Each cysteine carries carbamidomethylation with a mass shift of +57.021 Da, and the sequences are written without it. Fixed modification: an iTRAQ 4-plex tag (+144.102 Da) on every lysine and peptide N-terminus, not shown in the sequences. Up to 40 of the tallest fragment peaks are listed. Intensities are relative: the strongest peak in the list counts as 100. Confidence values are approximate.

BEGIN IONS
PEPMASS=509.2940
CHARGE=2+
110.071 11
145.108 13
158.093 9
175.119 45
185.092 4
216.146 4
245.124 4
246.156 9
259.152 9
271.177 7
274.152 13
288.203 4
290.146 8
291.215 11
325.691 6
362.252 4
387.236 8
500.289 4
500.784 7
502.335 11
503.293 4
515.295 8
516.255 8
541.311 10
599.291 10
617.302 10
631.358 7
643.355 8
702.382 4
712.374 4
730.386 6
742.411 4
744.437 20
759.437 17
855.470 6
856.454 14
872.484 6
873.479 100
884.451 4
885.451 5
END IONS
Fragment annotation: 175.119 (y1 +R); 503.293 (y4 +QLS); 631.358 (y5 +Q); 744.437 (y6 +L); 274.152 (b1 +E); 387.236 (b2 +L); 515.295 (b3 +Q); 643.355 (b4 +Q); 158.093 (y1-NH3); 245.124 (y2-NH3); 246.156 (a1); 500.289 (prec-H2O++); 500.784 (prec-NH3++); 145.108 (cleaved tag)
Candidates, best first:
- ELQQLSR | about even, 50%
- ELQQSLR | less likely, 30%
- NQETLLR | less likely, 10%

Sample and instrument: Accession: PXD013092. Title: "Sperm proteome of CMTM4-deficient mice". The sample was obtained from Mus musculus. Conditions of this sample: material: sperm; itraq mix: Cmtm4 knockout and wild type. The digestion used trypsin. The data come from Q Exactive.